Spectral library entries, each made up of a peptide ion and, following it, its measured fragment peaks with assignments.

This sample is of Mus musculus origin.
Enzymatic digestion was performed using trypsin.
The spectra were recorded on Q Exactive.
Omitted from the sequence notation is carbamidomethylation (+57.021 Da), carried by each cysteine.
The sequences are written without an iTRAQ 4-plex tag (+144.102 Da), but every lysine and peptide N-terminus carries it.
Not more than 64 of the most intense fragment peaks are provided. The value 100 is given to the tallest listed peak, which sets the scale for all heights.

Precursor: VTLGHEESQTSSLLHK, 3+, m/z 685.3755
picco 110.071: 60 imm. H | picco 120.081: 15 | picco 133.043: 7 | picco 136.076: 13 | picco 145.109: 43 tag ion | picco 157.097: 8
picco 163.118: 24 | picco 171.076: 6 | picco 175.119: 16 | picco 185.092: 8 | picco 213.087: 10 | picco 214.640: 12 y2^2
picco 228.182: 13 | picco 230.113: 65 int(QT) | picco 230.198: 6 | picco 244.178: 9 b1 | picco 247.096: 6 | picco 258.090: 6
picco 258.193: 8 | picco 259.152: 7 | picco 291.215: 100 y1 | picco 301.199: 8 | picco 312.701: 10 | picco 317.145: 15 int(SQT)
picco 326.698: 30 b5^2 | picco 341.017: 6 | picco 345.226: 9 b2 | picco 355.069: 6 | picco 359.028: 7 | picco 377.222: 8
picco 391.220: 27 b6^2 | picco 404.299: 11 | picco 410.262: 6 y2-H2O | picco 418.242: 7 | picco 428.274: 61 y2 | picco 455.741: 23 b7^2
picco 458.310: 7 b3 | picco 471.268: 7 | picco 489.280: 10 | picco 490.252: 13 b8-H2O^2 | picco 499.259: 7 b8^2 | picco 507.772: 8
picco 515.331: 32 b4 | picco 541.358: 19 y3 | picco 554.280: 7 b9-H2O^2 | picco 563.286: 9 b9^2 | picco 570.381: 10 | picco 572.276: 10
picco 579.290: 7 | picco 624.398: 9 a5 | picco 649.309: 9 | picco 652.393: 12 b5 | picco 654.440: 7 y4 | picco 682.833: 7
picco 718.328: 12 | picco 736.343: 14 | picco 741.473: 9 y5 | picco 781.436: 8 b6 | picco 828.505: 14 y6 | picco 865.403: 12
picco 883.412: 9 | picco 929.558: 9 y7 | picco 954.444: 14 | picco 1144.639: 7 y9
Confidence in the match: 99%

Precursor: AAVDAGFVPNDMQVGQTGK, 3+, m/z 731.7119
picco 120.081: 20 imm. F | picco 145.108: 15 tag ion | picco 175.119: 5 | picco 212.103: 14 int(PN) | picco 216.146: 6 b1 | picco 230.077: 4 int(ND)
picco 258.194: 4 | picco 260.106: 4 int(MQ) | picco 287.183: 16 b2 | picco 291.215: 32 y1 | picco 308.173: 6 | picco 310.103: 6
picco 327.130: 63 int(PND) | picco 348.236: 29 y2 | picco 358.257: 11 a3 | picco 365.146: 9 | picco 382.172: 4 | picco 386.252: 23 b3
picco 422.216: 8 | picco 428.226: 9 | picco 430.176: 5 | picco 446.237: 10 | picco 449.284: 35 y3 | picco 454.279: 28
picco 458.170: 11 int(PNDM) | picco 475.197: 8 | picco 493.253: 10 | picco 501.279: 50 b4 | picco 560.320: 6 y4-NH3 | picco 562.275: 8
picco 565.312: 5 | picco 569.204: 4 | picco 570.315: 5 | picco 572.317: 26 b5 | picco 577.343: 6 y4 | picco 583.322: 11
picco 586.230: 15 int(PNDMQ) | picco 604.322: 8 | picco 614.304: 4 | picco 616.355: 6 y5-H2O | picco 625.289: 6 | picco 627.334: 5
picco 628.337: 5 | picco 629.338: 100 b6 | picco 632.312: 6 | picco 634.365: 68 y5 | picco 653.284: 11 | picco 696.406: 14
picco 733.433: 34 y6 | picco 748.412: 38 a7 | picco 766.368: 6 | picco 776.407: 61 b7 | picco 809.491: 5 | picco 844.466: 10 y7-NH3
picco 861.493: 9 y7 | picco 875.475: 26 b8 | picco 879.453: 4 | picco 969.521: 6 | picco 992.534: 6 y8 | picco 1040.560: 4
picco 1107.556: 4 y9 | picco 1154.603: 6 | picco 1317.666: 11 | picco 1318.658: 12 y11
Confidence in the match: 99%